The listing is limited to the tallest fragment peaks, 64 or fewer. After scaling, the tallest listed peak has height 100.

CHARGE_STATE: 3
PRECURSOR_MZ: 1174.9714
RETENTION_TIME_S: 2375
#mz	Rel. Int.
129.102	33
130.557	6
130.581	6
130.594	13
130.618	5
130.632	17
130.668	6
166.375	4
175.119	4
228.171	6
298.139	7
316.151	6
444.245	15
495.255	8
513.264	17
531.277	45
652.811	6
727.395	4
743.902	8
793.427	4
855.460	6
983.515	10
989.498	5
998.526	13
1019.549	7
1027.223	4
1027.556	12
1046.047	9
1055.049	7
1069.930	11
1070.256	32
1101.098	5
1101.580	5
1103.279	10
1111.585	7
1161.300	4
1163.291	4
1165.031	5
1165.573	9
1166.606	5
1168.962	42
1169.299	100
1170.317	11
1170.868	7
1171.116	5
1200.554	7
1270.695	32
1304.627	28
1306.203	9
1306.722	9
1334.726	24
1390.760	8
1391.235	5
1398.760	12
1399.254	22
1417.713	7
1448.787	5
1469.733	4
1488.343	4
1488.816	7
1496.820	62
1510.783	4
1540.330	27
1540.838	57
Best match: ESVKSPVQGAPLEFQLNLVPVRDALKSAAESSR
Estimated confidence: high
Could also be: nothing close
Molecular formula: C154H256N44O50
Calculated mass: 3521.8842 Da
Mass error: +2.3 ppm
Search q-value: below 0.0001
Protein match: Uncharacterized protein (Amuc_0513, B2UNY1)
Location: 659-691
Taxon: Akkermansia muciniphila
Labelled peaks: 175.119 -> y1+; 1019.549 -> y10+; 743.902 -> y14++; 793.427 -> y15++; 1027.556 -> y19++; 1101.098 -> y20++; 1270.695 -> y23++; 1306.203 -> y24++; 1334.726 -> y25++; 1398.760 -> y26++; 1496.820 -> y28++; 1540.330 -> y29++; 316.151 -> b3+; 444.245 -> b4+; 531.277 -> b5+; 727.395 -> b7+; 855.460 -> b8+; 983.515 -> b10+; 298.139 -> b3-H2O+; 513.264 -> b5-H2O+; 1168.962 -> parent-H2O+++; 1169.299 -> parent-NH3+++; 228.171 -> VK internal; 1399.254 -> y26++ 13C; 1540.838 -> y29++ 13C

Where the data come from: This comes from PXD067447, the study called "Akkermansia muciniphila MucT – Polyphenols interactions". Sample organism: Akkermansia muciniphila ATCC BAA-835. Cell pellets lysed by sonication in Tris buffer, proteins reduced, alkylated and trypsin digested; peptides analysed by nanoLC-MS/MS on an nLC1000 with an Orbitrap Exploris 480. Experimental condition: strain: MucT (ATCC BAA-835); material: cells; medium: basal medium; treatment: vehicle control; time: 12 h. Digest: trypsin. For these measurements the instrument was Orbitrap Exploris 480 and fragmentation was done by HCD.